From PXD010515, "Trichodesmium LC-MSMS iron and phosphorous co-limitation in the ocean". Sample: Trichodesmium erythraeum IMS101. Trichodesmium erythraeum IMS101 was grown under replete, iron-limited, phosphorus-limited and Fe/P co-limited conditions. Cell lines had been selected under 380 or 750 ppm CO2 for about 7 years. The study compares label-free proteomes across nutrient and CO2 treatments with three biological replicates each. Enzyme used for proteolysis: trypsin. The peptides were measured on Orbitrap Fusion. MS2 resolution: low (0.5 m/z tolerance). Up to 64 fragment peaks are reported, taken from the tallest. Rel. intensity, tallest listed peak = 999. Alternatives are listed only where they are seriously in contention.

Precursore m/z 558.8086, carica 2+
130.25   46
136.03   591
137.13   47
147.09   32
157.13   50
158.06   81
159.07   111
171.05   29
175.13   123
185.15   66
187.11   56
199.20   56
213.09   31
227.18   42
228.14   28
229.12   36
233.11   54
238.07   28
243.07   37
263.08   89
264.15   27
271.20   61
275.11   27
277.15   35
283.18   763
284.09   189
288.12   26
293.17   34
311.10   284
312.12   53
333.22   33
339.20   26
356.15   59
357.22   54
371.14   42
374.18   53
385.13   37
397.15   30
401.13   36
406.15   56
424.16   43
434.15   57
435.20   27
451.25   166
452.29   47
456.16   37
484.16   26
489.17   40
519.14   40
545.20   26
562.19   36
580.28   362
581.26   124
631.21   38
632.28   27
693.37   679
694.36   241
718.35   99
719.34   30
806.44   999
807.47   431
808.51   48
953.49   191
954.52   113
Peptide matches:
1. YFIIEYIR - confident
Theoretical neutral mass: 1115.6015 Da
Matched intensity: 66%
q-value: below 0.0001
Organism: Trichodesmium erythraeum
Peak annotations: y1 = 175.13; y2 = 288.12; y3 = 451.25; y4 = 580.28; y5 = 693.37; y6 = 806.44; y7 = 953.49; b2 = 311.10; b3 = 424.16; y1-H2O = 157.13; y1-NH3 = 158.06; y2-NH3 = 271.20; y4-H2O = 562.19; b2-H2O = 293.17; b3-H2O = 406.15; a2 = 283.18; y3 isotope = 452.29; y4 isotope = 581.26; y5 isotope = 694.36; y6 isotope = 807.47; y7 isotope = 954.52